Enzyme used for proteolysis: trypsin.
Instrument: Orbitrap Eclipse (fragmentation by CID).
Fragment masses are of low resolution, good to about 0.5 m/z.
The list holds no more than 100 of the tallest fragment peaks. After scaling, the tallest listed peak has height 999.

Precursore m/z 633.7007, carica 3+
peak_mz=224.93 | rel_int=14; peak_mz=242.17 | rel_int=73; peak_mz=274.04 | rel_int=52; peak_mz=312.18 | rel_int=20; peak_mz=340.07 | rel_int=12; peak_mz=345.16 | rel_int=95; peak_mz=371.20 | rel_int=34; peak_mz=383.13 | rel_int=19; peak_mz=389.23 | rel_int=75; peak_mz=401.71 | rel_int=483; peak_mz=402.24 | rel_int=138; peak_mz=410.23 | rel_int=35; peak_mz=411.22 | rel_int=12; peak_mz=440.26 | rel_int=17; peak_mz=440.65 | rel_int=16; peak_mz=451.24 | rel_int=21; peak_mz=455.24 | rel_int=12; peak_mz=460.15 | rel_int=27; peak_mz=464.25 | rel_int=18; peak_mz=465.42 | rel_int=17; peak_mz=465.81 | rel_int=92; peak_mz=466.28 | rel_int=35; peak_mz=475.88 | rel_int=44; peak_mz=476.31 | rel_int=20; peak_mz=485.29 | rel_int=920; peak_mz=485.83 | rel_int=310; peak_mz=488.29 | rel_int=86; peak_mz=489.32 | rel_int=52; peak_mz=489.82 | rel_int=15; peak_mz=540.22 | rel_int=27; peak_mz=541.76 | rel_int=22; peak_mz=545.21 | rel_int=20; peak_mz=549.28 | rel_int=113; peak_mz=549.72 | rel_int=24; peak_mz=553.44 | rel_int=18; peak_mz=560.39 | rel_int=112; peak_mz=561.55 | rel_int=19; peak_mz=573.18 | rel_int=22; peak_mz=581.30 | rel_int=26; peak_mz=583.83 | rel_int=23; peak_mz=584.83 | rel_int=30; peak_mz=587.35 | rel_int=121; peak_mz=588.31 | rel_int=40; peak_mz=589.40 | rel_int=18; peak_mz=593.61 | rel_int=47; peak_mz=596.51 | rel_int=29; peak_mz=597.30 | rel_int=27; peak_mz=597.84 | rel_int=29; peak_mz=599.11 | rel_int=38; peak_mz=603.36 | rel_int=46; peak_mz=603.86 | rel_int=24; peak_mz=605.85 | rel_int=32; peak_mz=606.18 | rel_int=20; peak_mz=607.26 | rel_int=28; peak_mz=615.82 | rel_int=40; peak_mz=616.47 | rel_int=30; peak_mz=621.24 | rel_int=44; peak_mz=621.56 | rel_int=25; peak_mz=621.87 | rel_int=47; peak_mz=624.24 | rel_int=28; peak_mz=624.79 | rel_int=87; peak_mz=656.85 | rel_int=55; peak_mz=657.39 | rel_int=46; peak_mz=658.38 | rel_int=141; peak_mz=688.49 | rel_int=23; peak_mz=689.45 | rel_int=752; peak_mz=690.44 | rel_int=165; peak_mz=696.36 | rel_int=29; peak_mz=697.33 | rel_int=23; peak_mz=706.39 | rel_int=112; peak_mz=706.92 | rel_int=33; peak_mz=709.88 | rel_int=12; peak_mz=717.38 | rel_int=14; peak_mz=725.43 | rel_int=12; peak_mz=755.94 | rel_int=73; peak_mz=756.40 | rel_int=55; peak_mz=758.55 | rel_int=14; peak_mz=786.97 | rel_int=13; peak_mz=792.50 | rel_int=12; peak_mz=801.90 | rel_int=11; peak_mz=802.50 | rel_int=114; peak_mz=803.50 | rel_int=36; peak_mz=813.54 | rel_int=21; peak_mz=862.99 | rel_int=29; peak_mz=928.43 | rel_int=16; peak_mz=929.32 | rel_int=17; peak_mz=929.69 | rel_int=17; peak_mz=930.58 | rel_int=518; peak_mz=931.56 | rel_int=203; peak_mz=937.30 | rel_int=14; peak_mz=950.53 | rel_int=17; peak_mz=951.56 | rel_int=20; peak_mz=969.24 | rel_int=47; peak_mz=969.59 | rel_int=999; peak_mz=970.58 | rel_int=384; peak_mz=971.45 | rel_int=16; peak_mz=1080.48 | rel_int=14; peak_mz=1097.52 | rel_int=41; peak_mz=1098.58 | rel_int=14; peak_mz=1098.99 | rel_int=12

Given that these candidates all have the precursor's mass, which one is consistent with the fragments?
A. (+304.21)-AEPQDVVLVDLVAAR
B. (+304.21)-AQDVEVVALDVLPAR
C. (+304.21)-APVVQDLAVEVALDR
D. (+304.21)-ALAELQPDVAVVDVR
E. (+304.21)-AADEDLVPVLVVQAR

Best fit: D

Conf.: 99%
Fragment ions: 345.16 (b(4)++), 371.20 (y(3)-H2O), 389.23 (y(3)), 401.71 (b(5)++), 465.81 (b(6)++), 485.29 (y(9)++), 488.29 (y(4)), 549.28 (y(10)++), 560.39 (b(3)), 561.55 (b(3) isotope), 587.35 (y(5)), 588.31 (y(5) isotope), 605.85 (y(11)++), 656.85 (b(10)++), 658.38 (y(6)), 689.45 (b(4)), 690.44 (b(4) isotope), 755.94 (b(12)++), 802.50 (b(5)), 803.50 (b(5) isotope), 813.54 (b(13)++), 862.99 (b(14)++), 930.58 (b(6)), 931.56 (b(6) isotope), 969.59 (y(9)), 970.58 (y(9) isotope), 1097.52 (y(10)), 1098.58 (y(10) isotope)